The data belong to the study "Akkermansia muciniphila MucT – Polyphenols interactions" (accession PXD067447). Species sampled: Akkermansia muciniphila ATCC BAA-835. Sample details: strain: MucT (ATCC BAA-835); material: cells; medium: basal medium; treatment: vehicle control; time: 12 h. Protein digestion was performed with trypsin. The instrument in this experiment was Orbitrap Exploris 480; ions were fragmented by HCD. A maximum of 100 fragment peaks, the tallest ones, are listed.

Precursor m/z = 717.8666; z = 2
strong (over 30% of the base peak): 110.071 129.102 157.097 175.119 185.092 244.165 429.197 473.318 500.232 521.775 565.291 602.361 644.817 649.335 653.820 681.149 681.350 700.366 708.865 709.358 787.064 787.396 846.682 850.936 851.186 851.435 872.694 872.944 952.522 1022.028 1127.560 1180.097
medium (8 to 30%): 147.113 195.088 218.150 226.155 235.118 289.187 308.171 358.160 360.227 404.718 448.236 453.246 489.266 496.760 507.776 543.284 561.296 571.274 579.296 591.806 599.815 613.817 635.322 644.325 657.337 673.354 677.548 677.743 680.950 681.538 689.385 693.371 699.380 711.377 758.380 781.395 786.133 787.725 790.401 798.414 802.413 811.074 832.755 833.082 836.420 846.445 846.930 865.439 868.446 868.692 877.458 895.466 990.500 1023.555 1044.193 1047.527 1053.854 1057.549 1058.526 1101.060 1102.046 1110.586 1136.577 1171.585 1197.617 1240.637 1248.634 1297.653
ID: HGLHEEVRQAMK, 90%
Modified residues: none
Error: -0.8 ppm
Bonds covered: 6 of 11
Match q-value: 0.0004
From protein: Multifunctional fusion protein (secD, B2UL50)
Position in protein: 779-790
Taxon: Akkermansia muciniphila
Precursor neutral mass: 1433.719 Da
Stretches of unproven order: E5-A10
Fragment assignments: 147.113 (y1), 990.500 (y8), 1127.560 (y9), 1240.637 (y10), 1297.653 (y11), 649.335 (y11++), 195.088 (b2), 308.171 (b3), 579.296 (b10++), 644.817 (b11++), 129.102 (y1-H2O), 708.865 (p-H2O++), 709.358 (p-NH3++), 110.071 (imm. H)